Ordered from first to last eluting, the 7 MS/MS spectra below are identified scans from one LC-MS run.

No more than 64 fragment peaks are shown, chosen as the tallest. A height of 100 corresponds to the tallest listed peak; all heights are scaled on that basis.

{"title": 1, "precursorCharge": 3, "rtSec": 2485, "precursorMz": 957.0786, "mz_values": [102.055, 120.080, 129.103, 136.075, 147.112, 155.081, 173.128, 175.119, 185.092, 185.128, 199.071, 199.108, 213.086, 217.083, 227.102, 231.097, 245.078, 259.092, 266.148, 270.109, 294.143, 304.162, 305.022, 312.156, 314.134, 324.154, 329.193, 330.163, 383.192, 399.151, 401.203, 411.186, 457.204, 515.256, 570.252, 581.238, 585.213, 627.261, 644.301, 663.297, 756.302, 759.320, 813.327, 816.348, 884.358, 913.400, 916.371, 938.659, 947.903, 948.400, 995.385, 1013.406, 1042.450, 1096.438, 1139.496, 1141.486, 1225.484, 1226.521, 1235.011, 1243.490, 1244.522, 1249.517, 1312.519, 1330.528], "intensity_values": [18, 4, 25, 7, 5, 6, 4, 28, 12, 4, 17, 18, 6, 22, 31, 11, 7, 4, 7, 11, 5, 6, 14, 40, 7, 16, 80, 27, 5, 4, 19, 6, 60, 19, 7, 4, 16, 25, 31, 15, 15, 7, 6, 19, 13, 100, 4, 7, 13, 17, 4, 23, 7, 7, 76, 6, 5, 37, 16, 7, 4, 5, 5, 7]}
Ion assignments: 102.055 -> a1; 155.081 -> internal PG; 175.119 -> y1; 185.092 -> internal SP; 185.128 -> internal LA; 199.071 -> b2-H2O; 199.108 -> internal PE-CO; 213.086 -> internal ET-H2O; 217.083 -> b2; 227.102 -> internal PE; 231.097 -> internal ET; 245.078 -> internal DE; 266.148 -> internal APP; 270.109 -> internal PGD; 312.156 -> b3-H2O; 314.134 -> internal PES; 324.154 -> internal PPE; 329.193 -> y3; 330.163 -> b3; 383.192 -> b4-H2O; 399.151 -> internal EPGD; 401.203 -> b4; 411.186 -> internal PPES; 457.204 -> y9^2; 515.256 -> y5; 570.252 -> y11^2; 585.213 -> internal PGDEGE; 627.261 -> internal PPESTD; 644.301 -> y6; 759.320 -> y7; 816.348 -> y8; 913.400 -> y9; 1042.450 -> y10; 1139.496 -> y11; 1226.521 -> y12; 1235.011 -> y24^2
Best candidate: ESLAPPESTDEGAETESPEPGDEGEPGR, very likely, 90%
Precursor mass error: +2.9 ppm; Taxon: Homo sapiens; Residues whose order the peaks leave open: E1-S2, P5-E16, G24-E25, P26-G27

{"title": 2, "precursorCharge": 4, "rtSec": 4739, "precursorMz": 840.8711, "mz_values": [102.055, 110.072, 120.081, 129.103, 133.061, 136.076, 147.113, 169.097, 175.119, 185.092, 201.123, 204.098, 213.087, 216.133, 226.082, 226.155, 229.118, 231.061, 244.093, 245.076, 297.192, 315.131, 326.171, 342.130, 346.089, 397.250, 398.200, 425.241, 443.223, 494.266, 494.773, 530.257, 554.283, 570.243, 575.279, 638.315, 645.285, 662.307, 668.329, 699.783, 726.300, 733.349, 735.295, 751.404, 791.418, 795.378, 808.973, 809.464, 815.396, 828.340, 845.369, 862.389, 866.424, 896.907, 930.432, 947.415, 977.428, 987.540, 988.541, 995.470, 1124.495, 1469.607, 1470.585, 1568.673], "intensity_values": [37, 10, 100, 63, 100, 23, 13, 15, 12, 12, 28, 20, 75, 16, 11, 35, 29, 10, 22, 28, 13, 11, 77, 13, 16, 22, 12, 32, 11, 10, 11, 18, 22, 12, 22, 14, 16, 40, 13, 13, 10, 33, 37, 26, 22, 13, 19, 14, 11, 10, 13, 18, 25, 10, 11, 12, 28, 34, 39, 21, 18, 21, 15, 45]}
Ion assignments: 102.055 -> immonium E; 120.081 -> immonium F; 133.061 -> y1; 169.097 -> b2; 185.092 -> internal PD-CO; 201.123 -> internal DI-CO; 204.098 -> y2; 213.087 -> internal PD; 216.133 -> internal SK; 226.082 -> internal EN-H2O; 226.155 -> internal PK; 229.118 -> internal DI; 231.061 -> internal DD; 244.093 -> internal EN; 245.076 -> internal ED; 297.192 -> b3; 315.131 -> y3-H2O; 326.171 -> internal PDL; 342.130 -> internal PED; 346.089 -> internal DDD; 425.241 -> internal VPDL; 443.223 -> internal KNEA; 554.283 -> internal PDLVE; 570.243 -> internal PEDID; 575.279 -> y5; 638.315 -> b6; 645.285 -> y6-NH3; 662.307 -> y6; 668.329 -> internal PDLVEN; 726.300 -> b13-H2O^2; 733.349 -> y7; 735.295 -> b13^2; 751.404 -> b7; 845.369 -> y8-NH3; 862.389 -> y8; 866.424 -> b8; 947.415 -> b17^2; 977.428 -> y9; 995.470 -> b9; 1469.607 -> b13; 1568.673 -> b14
Best candidate: APKPEDIDEEDDDVPDLVENFDEASKNEAN isolated at M+1, very likely, 90%
Taxon: Homo sapiens; Residues whose order the peaks leave open: A1-P2, P4-D6, E10-D13, P15-L17, V18-F21, K26-E28

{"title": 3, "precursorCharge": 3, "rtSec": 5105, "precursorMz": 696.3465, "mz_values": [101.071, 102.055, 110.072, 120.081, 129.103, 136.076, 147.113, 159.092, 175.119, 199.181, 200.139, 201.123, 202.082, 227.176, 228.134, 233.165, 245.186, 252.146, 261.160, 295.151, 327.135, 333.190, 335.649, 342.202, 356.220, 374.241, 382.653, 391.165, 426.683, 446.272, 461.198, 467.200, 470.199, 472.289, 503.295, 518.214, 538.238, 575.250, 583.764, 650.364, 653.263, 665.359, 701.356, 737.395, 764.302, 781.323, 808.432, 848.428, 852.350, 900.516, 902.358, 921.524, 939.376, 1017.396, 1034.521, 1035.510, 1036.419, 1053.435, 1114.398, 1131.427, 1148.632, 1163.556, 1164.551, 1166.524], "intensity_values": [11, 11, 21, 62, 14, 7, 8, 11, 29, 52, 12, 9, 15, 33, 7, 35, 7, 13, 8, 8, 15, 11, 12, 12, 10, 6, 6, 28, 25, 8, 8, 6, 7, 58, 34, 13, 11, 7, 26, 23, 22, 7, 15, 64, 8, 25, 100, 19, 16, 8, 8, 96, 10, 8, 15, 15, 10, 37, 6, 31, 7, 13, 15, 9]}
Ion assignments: 101.071 -> immonium Q; 110.072 -> immonium H; 120.081 -> immonium F; 175.119 -> y1; 200.139 -> internal NI-CO; 201.123 -> internal LS; 202.082 -> internal SN; 228.134 -> internal NI; 252.146 -> y5^2; 295.151 -> b2; 327.135 -> b6^2; 333.190 -> y3; 382.653 -> b7-NH3^2; 391.165 -> b7^2; 426.683 -> b8^2; 446.272 -> y4; 461.198 -> b9-H2O^2; 467.200 -> b4; 470.199 -> b9^2; 503.295 -> y5; 518.214 -> b10-H2O^2; 538.238 -> b5; 575.250 -> b11-NH3^2; 583.764 -> b11^2; 650.364 -> y6; 653.263 -> b6; 737.395 -> y7; 764.302 -> b7-NH3; 781.323 -> b7; 808.432 -> y8; 852.350 -> b8; 921.524 -> y9; 1036.419 -> b10-NH3; 1053.435 -> b10; 1148.632 -> y11; 1166.524 -> b11
Best candidate: HR(cit)GDADQASNILASFGLSAR, very likely, 95%
Precursor mass error: -0.7 ppm; Taxon: Homo sapiens; Residues whose order the peaks leave open: H1-R2, G3-D4, S18-A19
Likely interfering peptide: LLEWFNDPSLR, 2+, precursor 695.36. Ions: 227.176 -> b2; 356.220 -> b3; 472.289 -> y4; 701.356 -> y6; 848.428 -> y7; 1163.556 -> y9

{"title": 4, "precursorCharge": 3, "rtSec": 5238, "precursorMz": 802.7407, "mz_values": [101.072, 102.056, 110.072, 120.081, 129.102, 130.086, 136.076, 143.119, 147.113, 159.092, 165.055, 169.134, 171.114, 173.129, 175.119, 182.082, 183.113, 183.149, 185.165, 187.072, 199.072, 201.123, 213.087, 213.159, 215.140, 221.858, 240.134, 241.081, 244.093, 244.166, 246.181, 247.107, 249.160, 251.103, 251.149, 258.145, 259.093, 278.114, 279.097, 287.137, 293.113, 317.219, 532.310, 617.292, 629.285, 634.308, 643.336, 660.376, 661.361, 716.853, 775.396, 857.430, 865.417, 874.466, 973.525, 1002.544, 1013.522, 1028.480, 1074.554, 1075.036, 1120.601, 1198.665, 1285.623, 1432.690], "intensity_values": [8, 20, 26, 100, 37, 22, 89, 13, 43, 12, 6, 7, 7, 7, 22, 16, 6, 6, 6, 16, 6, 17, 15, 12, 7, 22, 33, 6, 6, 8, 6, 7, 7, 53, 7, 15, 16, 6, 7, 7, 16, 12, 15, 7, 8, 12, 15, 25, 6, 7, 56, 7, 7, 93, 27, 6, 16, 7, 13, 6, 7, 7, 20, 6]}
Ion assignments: 101.072 -> immonium Q; 102.056 -> immonium E; 110.072 -> immonium H; 120.081 -> immonium F; 129.102 -> y1-H2O; 130.086 -> y1-NH3; 136.076 -> immonium Y; 143.119 -> internal AV-CO; 147.113 -> y1; 171.114 -> internal AV; 173.129 -> internal SL-CO; 183.113 -> internal SL-H2O; 185.165 -> internal VL-CO; 187.072 -> internal EG; 201.123 -> internal SL; 213.159 -> internal VL; 240.134 -> b3-H2O; 244.093 -> internal DQ; 246.181 -> y2; 251.149 -> internal LH; 258.145 -> b3; 278.114 -> internal YN; 287.137 -> internal SQA; 317.219 -> y3; 532.310 -> y5; 617.292 -> b6-NH3; 643.336 -> y6-NH3; 660.376 -> y6; 716.853 -> b13^2; 775.396 -> y7; 857.430 -> y8-NH3; 874.466 -> y8; 973.525 -> y9; 1074.554 -> y19^2; 1120.601 -> y10; 1285.623 -> b12; 1432.690 -> b13
Best candidate: GSLYNVLHEGTNFVVDQSQAVK isolated at M+1, very likely, 90%
Taxon: Homo sapiens; Residues whose order the peaks leave open: G1-L3, Y4-N12, S18-Q19

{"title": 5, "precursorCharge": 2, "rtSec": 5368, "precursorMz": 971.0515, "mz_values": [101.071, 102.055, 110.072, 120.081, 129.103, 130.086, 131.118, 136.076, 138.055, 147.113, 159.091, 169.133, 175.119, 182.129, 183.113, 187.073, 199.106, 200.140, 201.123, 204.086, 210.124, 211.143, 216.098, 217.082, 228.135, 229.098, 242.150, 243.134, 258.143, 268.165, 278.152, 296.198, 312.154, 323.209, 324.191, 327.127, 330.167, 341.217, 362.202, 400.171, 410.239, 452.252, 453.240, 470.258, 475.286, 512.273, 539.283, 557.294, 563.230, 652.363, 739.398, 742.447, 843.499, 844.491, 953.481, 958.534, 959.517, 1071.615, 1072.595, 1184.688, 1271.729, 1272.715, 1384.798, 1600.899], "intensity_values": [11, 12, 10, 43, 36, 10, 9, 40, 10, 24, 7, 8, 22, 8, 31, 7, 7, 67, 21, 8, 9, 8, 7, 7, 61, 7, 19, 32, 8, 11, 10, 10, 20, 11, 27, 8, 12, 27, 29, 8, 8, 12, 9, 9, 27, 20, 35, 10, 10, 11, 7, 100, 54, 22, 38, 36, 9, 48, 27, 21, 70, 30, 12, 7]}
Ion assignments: 101.071 -> a1; 102.055 -> immonium E; 129.103 -> y1-H2O; 130.086 -> y1-NH3; 147.113 -> y1; 199.106 -> internal TP; 200.140 -> a2; 201.123 -> y2-NH3; 210.124 -> b2-H2O; 216.098 -> internal SGA; 217.082 -> internal ES; 228.135 -> b2; 243.134 -> internal LE; 258.143 -> y3-NH3; 268.165 -> internal PGI; 312.154 -> internal LES-H2O; 323.209 -> b3-H2O; 324.191 -> b3-NH3; 330.167 -> internal LES; 341.217 -> b3; 362.202 -> y4; 452.252 -> b4-H2O; 453.240 -> b4-NH3; 470.258 -> b4; 475.286 -> y5; 539.283 -> b5-H2O; 557.294 -> b5; 652.363 -> b6-H2O; 739.398 -> b7-H2O; 742.447 -> y8; 843.499 -> y9; 958.534 -> y10; 1071.615 -> y11; 1184.688 -> y12; 1271.729 -> y13; 1384.798 -> y14; 1600.899 -> y16
Best candidate: QVLESISIIDTPGILSGAK, near certain, 99%
Precursor mass error: +2.8 ppm; Taxon: Homo sapiens; Residues whose order the peaks leave open: Q1-V2, P12-I14, S16-A18

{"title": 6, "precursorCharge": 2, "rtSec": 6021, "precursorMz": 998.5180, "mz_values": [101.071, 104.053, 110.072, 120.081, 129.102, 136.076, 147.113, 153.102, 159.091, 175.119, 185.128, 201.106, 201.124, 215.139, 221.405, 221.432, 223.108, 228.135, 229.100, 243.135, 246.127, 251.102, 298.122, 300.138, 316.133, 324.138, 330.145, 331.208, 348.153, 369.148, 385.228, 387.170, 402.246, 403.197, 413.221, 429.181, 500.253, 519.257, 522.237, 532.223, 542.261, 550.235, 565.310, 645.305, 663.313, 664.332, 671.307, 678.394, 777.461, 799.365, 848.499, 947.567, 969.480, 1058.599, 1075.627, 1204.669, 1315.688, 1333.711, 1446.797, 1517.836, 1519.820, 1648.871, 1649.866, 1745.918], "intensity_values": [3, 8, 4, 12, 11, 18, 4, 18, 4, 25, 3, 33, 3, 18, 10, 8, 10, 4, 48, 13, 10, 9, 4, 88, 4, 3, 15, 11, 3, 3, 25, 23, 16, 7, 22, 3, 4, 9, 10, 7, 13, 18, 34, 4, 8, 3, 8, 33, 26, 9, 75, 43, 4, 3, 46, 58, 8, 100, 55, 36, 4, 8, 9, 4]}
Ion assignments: 101.071 -> immonium Q; 104.053 -> immonium M; 136.076 -> immonium Y; 175.119 -> y1; 185.128 -> internal AI; 201.106 -> internal PM-CO; 215.139 -> internal IE-CO; 223.108 -> a2; 228.135 -> internal QV; 229.100 -> internal PM; 243.135 -> internal IE; 251.102 -> b2; 298.122 -> internal SPM-H2O; 300.138 -> internal PMA; 316.133 -> internal SPM; 330.145 -> b3-H2O; 331.208 -> y3; 348.153 -> b3; 387.170 -> internal SPMA; 402.246 -> y4; 413.221 -> internal PMAI; 522.237 -> a5; 532.223 -> b5-H2O; 542.261 -> internal PMAIE; 550.235 -> b5; 565.310 -> y5; 645.305 -> b6-H2O; 663.313 -> b6; 671.307 -> internal PMAIEE; 678.394 -> y6; 777.461 -> y7; 848.499 -> y8; 947.567 -> y9; 1058.599 -> y10-NH3; 1075.627 -> y10; 1204.669 -> y11; 1333.711 -> y12; 1446.797 -> y13; 1517.836 -> y14; 1648.871 -> y15; 1649.866 -> y15 iso1; 1745.918 -> y16
Best candidate: YSPMAIEEQVAVIYAGVR, near certain, 99%
Precursor mass error: +4.0 ppm; Taxon: Homo sapiens; Residues whose order the peaks leave open: Y1-S2, G16-V17

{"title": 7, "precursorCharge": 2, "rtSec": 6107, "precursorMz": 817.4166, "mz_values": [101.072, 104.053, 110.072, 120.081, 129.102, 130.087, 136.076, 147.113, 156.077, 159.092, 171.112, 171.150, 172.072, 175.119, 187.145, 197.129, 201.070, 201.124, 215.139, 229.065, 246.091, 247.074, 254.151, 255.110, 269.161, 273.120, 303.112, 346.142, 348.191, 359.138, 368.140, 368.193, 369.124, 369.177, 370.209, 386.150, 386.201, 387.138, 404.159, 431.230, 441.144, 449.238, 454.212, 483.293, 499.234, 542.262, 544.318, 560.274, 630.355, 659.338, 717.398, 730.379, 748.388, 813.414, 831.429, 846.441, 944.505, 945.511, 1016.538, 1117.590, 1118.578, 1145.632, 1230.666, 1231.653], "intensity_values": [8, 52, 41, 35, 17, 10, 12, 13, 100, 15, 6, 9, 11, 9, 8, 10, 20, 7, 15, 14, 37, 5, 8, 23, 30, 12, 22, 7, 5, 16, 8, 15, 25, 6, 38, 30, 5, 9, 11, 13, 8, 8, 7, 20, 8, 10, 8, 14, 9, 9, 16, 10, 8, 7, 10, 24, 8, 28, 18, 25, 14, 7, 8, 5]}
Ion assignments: 104.053 -> immonium M; 110.072 -> immonium H; 120.081 -> immonium F; 156.077 -> y1; 171.112 -> internal AV; 172.072 -> internal NG; 187.145 -> internal TL-CO; 197.129 -> internal TL-H2O; 215.139 -> internal TL; 229.065 -> b2-NH3; 246.091 -> b2; 255.110 -> internal NGT-H2O; 269.161 -> y2; 273.120 -> internal NGT; 303.112 -> b3; 348.191 -> internal SFL; 370.209 -> y3; 386.150 -> b4-H2O; 386.201 -> internal NGTL; 387.138 -> b4-NH3; 404.159 -> b4; 449.238 -> internal SFLT; 483.293 -> y4; 499.234 -> b5-H2O; 630.355 -> y5; 717.398 -> y6; 846.441 -> y7; 945.511 -> y8; 1016.538 -> y9; 1117.590 -> y10; 1230.666 -> y11
Best candidate: MNGTLTAVESFLTIH, near certain, 99%
Precursor mass error: +0.3 ppm; Taxon: Homo sapiens; Residues whose order the peaks leave open: M1-N2

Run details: The sample derives from Homo sapiens. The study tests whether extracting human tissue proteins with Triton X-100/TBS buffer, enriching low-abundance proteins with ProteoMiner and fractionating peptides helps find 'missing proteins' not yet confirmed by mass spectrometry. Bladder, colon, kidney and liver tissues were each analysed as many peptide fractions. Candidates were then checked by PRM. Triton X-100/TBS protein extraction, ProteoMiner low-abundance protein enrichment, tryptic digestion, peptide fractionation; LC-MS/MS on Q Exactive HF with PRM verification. Sample conditions: material: kidney tissue; method: LC-MS/MS, Q Exactive HF. MS2 fragmentation method: HCD.